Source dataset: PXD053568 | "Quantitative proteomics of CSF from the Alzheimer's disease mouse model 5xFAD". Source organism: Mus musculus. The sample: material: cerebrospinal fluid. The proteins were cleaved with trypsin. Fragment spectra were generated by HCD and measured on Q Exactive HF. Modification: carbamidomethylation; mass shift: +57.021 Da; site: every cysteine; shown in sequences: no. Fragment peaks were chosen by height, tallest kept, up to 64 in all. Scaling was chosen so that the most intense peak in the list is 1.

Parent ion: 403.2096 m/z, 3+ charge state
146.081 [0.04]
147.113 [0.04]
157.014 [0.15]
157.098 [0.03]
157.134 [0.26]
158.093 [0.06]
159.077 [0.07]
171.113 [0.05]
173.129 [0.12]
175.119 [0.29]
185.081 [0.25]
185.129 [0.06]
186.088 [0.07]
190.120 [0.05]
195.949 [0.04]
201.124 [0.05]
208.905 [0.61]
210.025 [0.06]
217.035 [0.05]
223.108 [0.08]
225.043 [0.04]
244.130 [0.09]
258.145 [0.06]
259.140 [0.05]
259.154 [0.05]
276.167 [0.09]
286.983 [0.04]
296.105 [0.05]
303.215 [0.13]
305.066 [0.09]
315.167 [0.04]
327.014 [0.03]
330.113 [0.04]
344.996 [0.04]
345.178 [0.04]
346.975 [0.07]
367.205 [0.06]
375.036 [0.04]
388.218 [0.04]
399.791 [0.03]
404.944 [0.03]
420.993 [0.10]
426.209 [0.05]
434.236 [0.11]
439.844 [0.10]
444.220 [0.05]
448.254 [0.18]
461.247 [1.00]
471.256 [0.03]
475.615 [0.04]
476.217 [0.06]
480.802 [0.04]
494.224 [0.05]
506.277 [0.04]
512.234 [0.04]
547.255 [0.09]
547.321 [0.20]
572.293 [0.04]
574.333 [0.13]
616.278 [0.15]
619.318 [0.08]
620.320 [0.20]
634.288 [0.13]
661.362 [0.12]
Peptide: KDTMASIGQTR, 99%
PTMs: none; Molecular formula: C48H86N16O18S; Error: +3.6 ppm; Bond coverage: 8 of 10; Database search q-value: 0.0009; Protein match: Complement C4-B (C4b, P01029); Order not shown by the fragments: K1-D2, G8-Q9
Peak assignments:
158.093,y1-NH3
175.119,y1
244.130,b2
258.145,int SIG
259.140,y2-NH3
276.167,y2
345.178,b3
444.220,y4-NH3
461.247,y4
476.217,b4
547.255,b5
574.333,y5
616.278,b6-H2O
634.288,b6
661.362,y6